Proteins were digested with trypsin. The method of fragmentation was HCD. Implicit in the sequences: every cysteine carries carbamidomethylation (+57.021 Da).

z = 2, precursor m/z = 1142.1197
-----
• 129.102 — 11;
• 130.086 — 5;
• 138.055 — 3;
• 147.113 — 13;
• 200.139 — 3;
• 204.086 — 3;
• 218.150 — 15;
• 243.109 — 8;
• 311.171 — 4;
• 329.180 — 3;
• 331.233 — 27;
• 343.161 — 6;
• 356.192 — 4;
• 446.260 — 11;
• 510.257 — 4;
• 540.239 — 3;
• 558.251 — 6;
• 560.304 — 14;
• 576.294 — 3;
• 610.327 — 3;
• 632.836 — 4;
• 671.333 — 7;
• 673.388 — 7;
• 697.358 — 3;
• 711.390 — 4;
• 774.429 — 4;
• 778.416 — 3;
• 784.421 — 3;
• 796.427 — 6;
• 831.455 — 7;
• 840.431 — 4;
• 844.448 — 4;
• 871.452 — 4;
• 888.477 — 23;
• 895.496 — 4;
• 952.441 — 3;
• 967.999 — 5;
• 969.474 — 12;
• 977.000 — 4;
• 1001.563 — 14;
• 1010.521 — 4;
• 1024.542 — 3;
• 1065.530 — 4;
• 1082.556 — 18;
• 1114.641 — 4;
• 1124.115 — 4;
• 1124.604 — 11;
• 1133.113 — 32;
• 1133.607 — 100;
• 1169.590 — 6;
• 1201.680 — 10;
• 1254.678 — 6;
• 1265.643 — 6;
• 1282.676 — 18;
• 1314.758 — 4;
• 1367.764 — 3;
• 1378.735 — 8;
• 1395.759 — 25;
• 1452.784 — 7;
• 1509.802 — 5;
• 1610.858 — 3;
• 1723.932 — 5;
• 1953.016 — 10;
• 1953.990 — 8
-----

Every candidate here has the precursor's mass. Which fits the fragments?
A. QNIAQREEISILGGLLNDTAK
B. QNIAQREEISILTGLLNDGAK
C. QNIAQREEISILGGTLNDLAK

QNIAQREEISILGGTLNDLAK, option C.

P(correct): 99%
Ions assigned: 1133.607 parent-NH3++ | 1133.113 parent-H2O++ | 331.233 y3 | 1395.759 b12 | 888.477 y9 | 1282.676 b11 | 1082.556 b9 | 218.150 y2 | 560.304 y5 | 1001.563 y10 | 147.113 y1 | 969.474 b8 | 446.260 y4 | 129.102 y1-H2O | 1953.016 b18 | 1201.680 y12 | 1378.735 b12-NH3 | 243.109 b2 | 1452.784 b13 | 673.388 y6 | 831.455 y8 | 1254.678 a11 | 1265.643 b11-NH3 | 343.161 internal LND | 1169.590 b10 | 967.999 b18-H2O++ | 130.086 y1-NH3 | 1723.932 b16 | 1509.802 b14 | 356.192 b3 | 977.000 b18++ | 632.836 b11-H2O++ | 840.431 b7 | 1065.530 b9-NH3 | 871.452 y9-NH3 | 1114.641 y11 | 774.429 y7 | 311.171 internal TLN-H2O | 1314.758 y13 | 711.390 b6 | 952.441 b8-NH3 | 1610.858 b15 | 1024.542 b19-H2O++ | 1367.764 a12 | 200.139 y2-H2O | 329.180 internal TLN | 778.416 y15-NH3++ | 576.294 b10-H2O++